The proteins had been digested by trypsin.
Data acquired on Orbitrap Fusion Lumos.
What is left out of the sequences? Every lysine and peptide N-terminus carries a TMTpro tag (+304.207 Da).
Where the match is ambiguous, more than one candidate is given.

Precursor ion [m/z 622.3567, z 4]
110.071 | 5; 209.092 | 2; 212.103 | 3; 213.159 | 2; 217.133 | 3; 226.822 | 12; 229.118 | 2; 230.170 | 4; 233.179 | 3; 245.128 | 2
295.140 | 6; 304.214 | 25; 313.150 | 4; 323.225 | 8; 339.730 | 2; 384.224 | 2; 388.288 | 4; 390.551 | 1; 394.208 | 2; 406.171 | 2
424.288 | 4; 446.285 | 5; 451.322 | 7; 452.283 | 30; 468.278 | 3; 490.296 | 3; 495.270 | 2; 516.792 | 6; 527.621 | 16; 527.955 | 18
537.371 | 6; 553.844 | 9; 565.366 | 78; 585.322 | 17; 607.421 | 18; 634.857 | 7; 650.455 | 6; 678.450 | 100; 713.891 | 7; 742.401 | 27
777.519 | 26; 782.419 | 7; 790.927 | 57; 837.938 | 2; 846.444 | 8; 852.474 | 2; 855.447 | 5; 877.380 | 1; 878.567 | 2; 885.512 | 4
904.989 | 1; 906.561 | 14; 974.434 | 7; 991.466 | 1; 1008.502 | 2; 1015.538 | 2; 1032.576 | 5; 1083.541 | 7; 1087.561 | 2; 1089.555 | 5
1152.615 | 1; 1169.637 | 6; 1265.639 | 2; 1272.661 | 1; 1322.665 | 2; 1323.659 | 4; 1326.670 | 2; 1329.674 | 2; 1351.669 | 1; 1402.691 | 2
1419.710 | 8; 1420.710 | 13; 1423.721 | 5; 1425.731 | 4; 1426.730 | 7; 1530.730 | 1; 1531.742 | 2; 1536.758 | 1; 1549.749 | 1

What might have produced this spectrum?
FLLVEPGGTVHFYDKR, probability 99%

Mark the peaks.
607.42 → y2
304.21 → y2 2+
885.51 → y4
1032.58 → y5
516.79 → y5 2+
1169.64 → y6
585.32 → y6 2+
390.55 → y6 3+
634.86 → y7 2+
713.89 → y9 2+
742.40 → y10 2+
495.27 → y10 3+
790.93 → y11 2+
527.62 → y11 3+
855.45 → y12 2+
904.99 → y13 2+
452.28 → b1
565.37 → b2
678.45 → b3
777.52 → b4
906.56 → b5
1152.62 → y6-NH3
782.42 → y11-NH3 2+
846.44 → y12-H2O 2+
424.29 → a1
537.37 → a2
650.46 → a3
878.57 → a5
212.10 → int(PGG)
213.16 → int(LV)
229.12 → int(VE)
313.15 → int(PGGT)
110.07 → immonium H
527.96 → y11 3+ M+1

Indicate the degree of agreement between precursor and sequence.
Calculated m/z: 622.3567; error: -0.1 ppm.

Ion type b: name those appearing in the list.
b1, b2, b3, b4 and b5.

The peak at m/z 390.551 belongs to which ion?
The ion at m/z 390.551 is y6 3+, corresponding to the last 6 residues (HFYDKR), charge 3+.

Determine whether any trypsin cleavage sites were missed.
Count: 1. Location: after K15.